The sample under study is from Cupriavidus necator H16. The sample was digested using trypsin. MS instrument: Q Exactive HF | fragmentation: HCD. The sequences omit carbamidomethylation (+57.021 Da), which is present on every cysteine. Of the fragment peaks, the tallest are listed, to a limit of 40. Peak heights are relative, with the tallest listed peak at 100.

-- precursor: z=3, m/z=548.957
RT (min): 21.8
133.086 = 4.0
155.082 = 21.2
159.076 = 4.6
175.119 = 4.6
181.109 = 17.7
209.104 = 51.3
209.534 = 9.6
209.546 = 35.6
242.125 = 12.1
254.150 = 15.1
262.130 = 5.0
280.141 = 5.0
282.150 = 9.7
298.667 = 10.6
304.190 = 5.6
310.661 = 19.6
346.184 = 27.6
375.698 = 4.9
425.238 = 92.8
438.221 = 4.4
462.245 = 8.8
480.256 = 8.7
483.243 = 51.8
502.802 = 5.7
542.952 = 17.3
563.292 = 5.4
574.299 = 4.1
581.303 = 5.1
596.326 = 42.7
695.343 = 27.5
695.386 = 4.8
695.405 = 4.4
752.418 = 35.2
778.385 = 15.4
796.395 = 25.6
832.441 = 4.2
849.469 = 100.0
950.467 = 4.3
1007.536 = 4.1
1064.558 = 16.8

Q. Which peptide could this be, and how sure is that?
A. {"HAASLTGGTPGVLHGNR": 0.99}

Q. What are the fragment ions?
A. internal PG 155.082, internal AS 159.076, y1 175.119, a2 181.109, b2 209.104, y4^2+ 242.125, internal PGV 254.150, b3-H2O 262.130, b3 280.141, b6-H2O^2+ 282.150, y5^2+ 298.667, b7-H2O^2+ 310.661, y3 346.184, y8^2+ 425.238, b10-H2O^2+ 438.221, b5-H2O 462.245, b5 480.256, y4 483.243, precursor-H2O^3+ 542.952, b6-H2O 563.292, y12-H2O^2+ 574.299, b6 581.303, y5 596.326, b8 695.343, y7 752.418, b9-H2O 778.385, b9 796.395, y8-NH3 832.441, y8 849.469, b11 950.467, y10 1007.536, y11 1064.558

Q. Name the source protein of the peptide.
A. Tryptophan synthase beta chain (trpB, Q0K8H5), residues 270 to 286.

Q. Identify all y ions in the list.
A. y1, y3, y4, y5, y7, y8, y10 and y11.